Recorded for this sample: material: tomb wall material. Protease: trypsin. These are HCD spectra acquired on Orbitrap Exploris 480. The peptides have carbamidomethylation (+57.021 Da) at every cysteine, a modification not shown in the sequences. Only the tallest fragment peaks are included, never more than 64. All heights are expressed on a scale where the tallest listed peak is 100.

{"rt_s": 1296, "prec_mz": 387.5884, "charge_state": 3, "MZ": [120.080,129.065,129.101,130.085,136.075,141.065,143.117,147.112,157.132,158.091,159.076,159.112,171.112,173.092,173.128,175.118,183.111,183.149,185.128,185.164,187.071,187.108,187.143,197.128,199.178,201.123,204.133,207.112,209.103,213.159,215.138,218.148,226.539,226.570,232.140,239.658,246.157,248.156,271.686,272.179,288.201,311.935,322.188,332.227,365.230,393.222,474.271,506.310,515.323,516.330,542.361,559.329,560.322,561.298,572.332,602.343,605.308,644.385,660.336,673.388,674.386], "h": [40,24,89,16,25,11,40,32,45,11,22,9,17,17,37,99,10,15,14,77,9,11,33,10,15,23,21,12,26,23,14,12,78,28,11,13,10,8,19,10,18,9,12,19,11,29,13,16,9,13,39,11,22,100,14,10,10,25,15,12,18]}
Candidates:
#1 IAHAILPIKGK: likely
#2 IAHALLPIKGK: unlikely
The I/L forms fit the peaks equally well.
Explained peaks, assuming the first: {"129.101": "y1-H2O", "130.085": "y1-NH3", "147.112": "y1", "157.132": "a2", "185.128": "b2", "187.108": "y2-NH3", "204.133": "y2", "271.686": "y5++", "322.188": "b3", "332.227": "y3", "365.230": "a4", "393.222": "b4", "506.310": "b5", "542.361": "y5"}